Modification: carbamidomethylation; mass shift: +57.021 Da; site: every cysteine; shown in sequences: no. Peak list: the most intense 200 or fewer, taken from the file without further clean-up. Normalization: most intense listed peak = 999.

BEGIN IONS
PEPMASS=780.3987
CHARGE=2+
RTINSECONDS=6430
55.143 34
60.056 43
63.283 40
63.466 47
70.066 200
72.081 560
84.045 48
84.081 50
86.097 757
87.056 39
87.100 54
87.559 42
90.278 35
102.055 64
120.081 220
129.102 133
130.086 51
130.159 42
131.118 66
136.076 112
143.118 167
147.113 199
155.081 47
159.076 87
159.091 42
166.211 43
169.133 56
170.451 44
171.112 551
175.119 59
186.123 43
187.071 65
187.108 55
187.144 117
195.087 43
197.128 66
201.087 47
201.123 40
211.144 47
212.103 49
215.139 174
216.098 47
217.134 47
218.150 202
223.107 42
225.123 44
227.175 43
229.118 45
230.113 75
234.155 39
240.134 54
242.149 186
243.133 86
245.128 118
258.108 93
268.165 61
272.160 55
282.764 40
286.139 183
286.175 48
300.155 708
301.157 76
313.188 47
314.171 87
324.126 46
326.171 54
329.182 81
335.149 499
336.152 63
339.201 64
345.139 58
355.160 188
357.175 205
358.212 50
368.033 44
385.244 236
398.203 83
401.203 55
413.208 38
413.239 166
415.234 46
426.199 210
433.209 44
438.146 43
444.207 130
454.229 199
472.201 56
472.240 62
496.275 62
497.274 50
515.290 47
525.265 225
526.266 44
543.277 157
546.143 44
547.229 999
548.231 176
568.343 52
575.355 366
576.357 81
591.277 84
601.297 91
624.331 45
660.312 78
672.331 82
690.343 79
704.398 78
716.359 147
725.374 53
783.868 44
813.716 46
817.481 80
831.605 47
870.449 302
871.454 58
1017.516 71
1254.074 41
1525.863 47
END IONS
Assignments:
  70.066 Imm-P
  72.081 Imm-V
  86.097 Imm-L/I
  87.100 Imm-L/I M+1
  120.081 Imm-F
  143.118 a(2)
  159.076 int. AS
  171.112 b(2)
  175.119 y(1)
  187.071 int. AD
  187.108 int. SV
  211.144 int. PL
  217.134 int. FP-CO
  227.175 int. LI
  245.128 int. FP
  258.108 int. ADA
  286.139 b(3)
  326.171 int. IPD
  329.182 a(4)
  335.149 y(2)
  336.152 y(2) M+1
  345.139 int. ADAS
  357.175 b(4)
  358.212 int. FPL
  426.199 b(5)-H2O
  444.207 b(5)
  525.265 b(6)-H2O
  526.266 b(6)-H2O M+1
  543.277 b(6)
  547.229 y(4)
  548.231 y(4) M+1
  660.312 y(5)
  672.331 b(7)-H2O
  690.343 b(7)
  870.449 y(7)
  871.454 y(7) M+1
  1017.516 y(8)
Suggested sequence: VADASVFPLIPDCR
Posterior probability: 0.99
PTMs: only the fixed ones
Monoisotopic mass: 1558.7814 Da
Precursor mass error: +1.0 ppm
Intensity explained: 51%
Cleavages seen: 10 of 13
From protein: Glucose-methanol-choline oxidoreductase (CNAG_05258, J9VS38)
Protein positions: 547-560
Neutral mass: 1558.783 Da
Order not shown by the fragments: V1-A2, P8-L9, P11-D12

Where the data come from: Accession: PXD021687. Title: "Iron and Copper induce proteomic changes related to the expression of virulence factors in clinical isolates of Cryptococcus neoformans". The sample is from Cryptococcus neoformans VNI. The sample: strain: clinical isolate 2807 (VNI); material: cytoplasmic protein extract of yeast cells; medium: minimal medium. The proteins had been digested by trypsin. MS used: Q Exactive HF.